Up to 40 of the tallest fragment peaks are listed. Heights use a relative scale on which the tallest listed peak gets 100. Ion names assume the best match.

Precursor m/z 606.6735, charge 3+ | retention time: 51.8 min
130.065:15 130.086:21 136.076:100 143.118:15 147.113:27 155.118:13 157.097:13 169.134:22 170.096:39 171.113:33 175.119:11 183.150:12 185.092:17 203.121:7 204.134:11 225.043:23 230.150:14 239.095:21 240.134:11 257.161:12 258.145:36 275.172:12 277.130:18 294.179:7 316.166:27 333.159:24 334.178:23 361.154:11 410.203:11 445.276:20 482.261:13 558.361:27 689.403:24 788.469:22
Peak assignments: 130.086 -> y1-NH3, 147.113 -> y1, 157.097 -> a2, 185.092 -> b2, 257.161 -> y2-H2O, 258.145 -> y2-NH3, 275.172 -> y2, 445.276 -> y4, 482.261 -> b5-H2O, 558.361 -> y5, 689.403 -> y6, 788.469 -> y7
Interpretation: SPITTSTTQIVMLGIQK (confidence 90%)
PTMs: none
Molecular formula: C79H140N20O26S
Error: +1.0 ppm
Cleavages seen: 7 of 16
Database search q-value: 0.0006
Observed mass: 1816.999 Da

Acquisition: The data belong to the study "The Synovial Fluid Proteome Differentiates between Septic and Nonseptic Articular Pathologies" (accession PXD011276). Origin (species): Equus caballus. Synovial fluid treated with hyaluronidase, low-abundance proteins enriched with ProteoMiner beads, on-bead trypsin digestion with RapiGest; nano-LC C18 2 h gradient, Q Exactive HF positive DDA top12 HCD; Progenesis QI label-free quantification. Sample conditions: material: synovial fluid; health: healthy; collection: post mortem, abattoir; extract: ProteoMiner low-abundance protein enrichment, on-bead tryptic digest. Digestion protease: trypsin.